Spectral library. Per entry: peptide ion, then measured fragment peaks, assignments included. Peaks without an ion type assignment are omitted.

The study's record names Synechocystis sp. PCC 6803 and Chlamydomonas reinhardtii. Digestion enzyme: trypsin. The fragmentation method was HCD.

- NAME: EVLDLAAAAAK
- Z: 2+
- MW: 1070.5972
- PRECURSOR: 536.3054
147.112  8 "y1"
201.123  100 "a2"
211.108  20 "b2-H2O"
214.119  9 "internal AAA"
218.150  12 "y2"
229.118  60 "b2"
256.166  5 "internal LAA"
285.156  8 "internal AAAA"
289.187  21 "y3"
300.155  5 "internal DLA"
324.190  16 "b3-H2O"
342.203  5 "b3"
360.224  20 "y4"
371.193  11 "internal DLAA"
431.262  25 "y5"
439.219  12 "b4-H2O"
502.297  44 "y6"
615.380  36 "y7"
730.407  75 "y8"
843.489  41 "y9"
$$$$
Estimated probability: 99%